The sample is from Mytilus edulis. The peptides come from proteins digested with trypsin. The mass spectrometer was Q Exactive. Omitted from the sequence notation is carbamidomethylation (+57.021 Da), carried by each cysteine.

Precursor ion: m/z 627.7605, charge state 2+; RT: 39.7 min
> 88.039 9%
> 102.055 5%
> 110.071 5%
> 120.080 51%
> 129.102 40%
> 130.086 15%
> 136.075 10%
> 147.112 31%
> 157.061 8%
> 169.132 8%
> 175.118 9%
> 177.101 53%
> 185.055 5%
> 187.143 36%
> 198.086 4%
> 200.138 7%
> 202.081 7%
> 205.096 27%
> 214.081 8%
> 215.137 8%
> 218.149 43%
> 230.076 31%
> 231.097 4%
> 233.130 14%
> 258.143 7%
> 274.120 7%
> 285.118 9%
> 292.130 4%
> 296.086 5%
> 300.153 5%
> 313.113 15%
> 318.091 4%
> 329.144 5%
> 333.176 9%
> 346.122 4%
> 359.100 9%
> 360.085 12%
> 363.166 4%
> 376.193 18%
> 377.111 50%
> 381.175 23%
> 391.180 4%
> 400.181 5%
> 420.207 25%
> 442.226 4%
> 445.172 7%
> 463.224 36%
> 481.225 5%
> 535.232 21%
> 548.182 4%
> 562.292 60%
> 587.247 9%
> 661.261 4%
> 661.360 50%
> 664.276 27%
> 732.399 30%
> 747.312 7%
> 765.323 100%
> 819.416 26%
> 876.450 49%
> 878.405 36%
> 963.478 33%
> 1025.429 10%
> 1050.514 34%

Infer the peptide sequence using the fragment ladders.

The 2+ precursor ion, m/z 627.7605, has neutral mass 1253.506 Da.

The y series is read from the C-terminus and starts from water plus a proton (19.018):
y1 147.112: +128.094 = K
y2 218.149: +71.037 = A
y3 333.176: +115.027 = D
y4 420.207: +87.031 = S
y5 535.232: +115.025 = D
y6 664.276: +129.044 = E
y7 765.323: +101.047 = T
y8 878.405: +113.082 = L/I
MH+ exceeds the last y ion by 376.11, corresponding to a gap, not read here

b ladder, read from the N-terminal end, beginning with a proton (1.007):
b2 230.076: +229.069 = a gap consistent with D + N
b3 377.111: +147.035 = M(+15.99)

These singly charged ions give only part of the sequence: [gap 229.069]M[Oxidation]LTEDSDAK. L stands for leucine or isoleucine, which have the same mass.

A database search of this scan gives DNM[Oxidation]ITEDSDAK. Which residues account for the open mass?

DN accounts for the 229.069 gap (calc. 229.070).
Calculated mass 1253.508 Da; observed 1253.506 Da.

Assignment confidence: very high, 99%
Assigned peaks: 88.039 a1, 102.055 E immonium, 129.102 y1-H2O, 130.086 y1-NH3, 147.112 y1, 200.138 y2-H2O, 202.081 a2, 218.149 y2, 230.076 b2, 313.113 b3-CH4SO, 318.091 int. DSD, 333.176 y3, 346.122 int. TED, 359.100 b3-H2O, 360.085 b3-NH3, 377.111 b3, 420.207 y4, 535.232 y5, 664.276 y6, 747.312 y7-H2O, 765.323 y7, 878.405 y8